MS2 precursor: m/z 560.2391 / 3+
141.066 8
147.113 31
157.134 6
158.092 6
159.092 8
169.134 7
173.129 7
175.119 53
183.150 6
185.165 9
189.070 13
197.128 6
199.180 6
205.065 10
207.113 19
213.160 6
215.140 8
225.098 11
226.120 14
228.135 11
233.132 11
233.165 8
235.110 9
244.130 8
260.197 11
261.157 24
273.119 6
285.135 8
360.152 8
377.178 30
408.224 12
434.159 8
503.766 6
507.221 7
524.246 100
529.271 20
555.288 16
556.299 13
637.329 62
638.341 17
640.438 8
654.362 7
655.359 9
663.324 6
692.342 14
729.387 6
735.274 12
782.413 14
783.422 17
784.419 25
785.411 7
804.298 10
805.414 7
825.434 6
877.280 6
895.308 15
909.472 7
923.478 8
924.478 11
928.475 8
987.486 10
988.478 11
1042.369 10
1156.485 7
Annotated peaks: y1 = 175.119 | y3 = 377.178 | y4 = 524.246 | y5 = 637.329 | b2 = 235.110 | b6 = 735.274 | b7 = 895.308 | b8 = 1042.369 | y1-NH3 = 158.092 | y2-NH3 = 273.119 | y3-NH3 = 360.152 | y4-NH3 = 507.221 | a2 = 207.113
Best hit: YASHEM(ox)C(cam)FLFSDR (near certain)
PTMs: oxidation on M6 and carbamidomethylation on C7
Formula: C73H103N19O23S2
Calculated mass: 1677.6916 Da
Share of listed intensity explained: 39%
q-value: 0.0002
Order not fixed by the main ion series: Y1-A2, S3-M6, S11-D12

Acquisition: Sampled organism(s): Rattus norvegicus. The proteins were cleaved with trypsin. How were the spectra acquired? On Q Exactive, using HCD.